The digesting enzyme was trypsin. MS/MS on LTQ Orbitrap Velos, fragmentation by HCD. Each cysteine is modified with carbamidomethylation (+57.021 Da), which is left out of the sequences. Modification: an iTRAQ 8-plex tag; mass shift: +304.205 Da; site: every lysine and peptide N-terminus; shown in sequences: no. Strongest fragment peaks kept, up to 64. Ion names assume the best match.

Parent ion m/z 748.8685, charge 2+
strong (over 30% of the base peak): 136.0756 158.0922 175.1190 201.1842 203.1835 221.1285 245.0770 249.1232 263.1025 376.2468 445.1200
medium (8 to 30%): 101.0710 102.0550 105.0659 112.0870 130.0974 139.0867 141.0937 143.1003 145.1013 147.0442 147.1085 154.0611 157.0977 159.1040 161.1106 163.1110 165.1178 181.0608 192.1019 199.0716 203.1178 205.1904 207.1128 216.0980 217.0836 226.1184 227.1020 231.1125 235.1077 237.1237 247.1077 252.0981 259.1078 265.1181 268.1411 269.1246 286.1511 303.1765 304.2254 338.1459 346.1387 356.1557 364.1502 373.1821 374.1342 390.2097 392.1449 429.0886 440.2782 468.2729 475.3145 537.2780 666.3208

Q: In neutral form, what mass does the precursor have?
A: 1495.722 Da, found by subtracting 1.00728 from the m/z and multiplying the difference by 2.

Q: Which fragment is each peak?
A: 101.0710 immonium Q | 102.0550 immonium E | 112.0870 immonium R-NH3 | 136.0756 immonium Y | 158.0922 y(1)-NH3 | 175.1190 y(1) | 286.1511 y(2)-NH3 | 303.1765 y(2) | 346.1387 internal TFD-H2O | 364.1502 internal TFD | 373.1821 y(3)-NH3 | 374.1342 internal FDE-H2O | 390.2097 y(3) | 392.1449 internal FDE | 440.2782 a(1) | 468.2729 b(1) | 537.2780 y(4) | 666.3208 y(5)

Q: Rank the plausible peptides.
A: YTFDEFSQR
Reliability: confident, 99%